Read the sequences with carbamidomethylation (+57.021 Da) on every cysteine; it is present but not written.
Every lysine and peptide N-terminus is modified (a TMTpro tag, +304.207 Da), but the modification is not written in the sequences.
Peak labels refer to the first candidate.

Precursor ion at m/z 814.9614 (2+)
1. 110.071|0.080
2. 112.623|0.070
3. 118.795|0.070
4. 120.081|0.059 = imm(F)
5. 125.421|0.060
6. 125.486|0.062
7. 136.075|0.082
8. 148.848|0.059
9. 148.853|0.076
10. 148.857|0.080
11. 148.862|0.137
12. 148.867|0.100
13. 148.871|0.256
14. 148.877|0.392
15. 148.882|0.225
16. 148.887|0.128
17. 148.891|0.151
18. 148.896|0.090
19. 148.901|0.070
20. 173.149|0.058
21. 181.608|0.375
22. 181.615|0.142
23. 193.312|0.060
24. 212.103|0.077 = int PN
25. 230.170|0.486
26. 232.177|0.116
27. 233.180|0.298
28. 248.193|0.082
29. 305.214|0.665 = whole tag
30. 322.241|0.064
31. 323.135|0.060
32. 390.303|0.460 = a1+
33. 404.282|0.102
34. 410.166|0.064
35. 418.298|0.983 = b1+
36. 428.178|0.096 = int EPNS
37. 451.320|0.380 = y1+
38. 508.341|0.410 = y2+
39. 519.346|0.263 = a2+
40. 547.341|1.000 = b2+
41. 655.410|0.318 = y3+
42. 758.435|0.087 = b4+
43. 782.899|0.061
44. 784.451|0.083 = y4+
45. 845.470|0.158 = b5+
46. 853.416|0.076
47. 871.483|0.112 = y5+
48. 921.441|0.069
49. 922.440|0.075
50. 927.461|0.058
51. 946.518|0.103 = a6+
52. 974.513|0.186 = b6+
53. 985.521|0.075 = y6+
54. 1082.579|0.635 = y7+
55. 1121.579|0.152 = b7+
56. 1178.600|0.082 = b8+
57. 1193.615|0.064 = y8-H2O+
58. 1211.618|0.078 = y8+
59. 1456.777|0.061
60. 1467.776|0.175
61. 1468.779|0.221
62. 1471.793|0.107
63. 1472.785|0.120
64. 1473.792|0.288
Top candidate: LEPNSEFGK
Confidence: 99%
Close rivals: n/a
Modifications: only the fixed ones | Molecular formula: C61[13C]14H119N13[15N]4O22 | Precursor mass error: +1.0 ppm | Explained intensity: 55% | Backbone bonds with an ion: 8 of 8 | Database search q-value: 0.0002

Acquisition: The sample material stems from Homo sapiens. Recorded for this sample: material: Merkel cell carcinoma cells. Digestion was done with trypsin. Instrument and fragmentation method: Orbitrap Eclipse, HCD.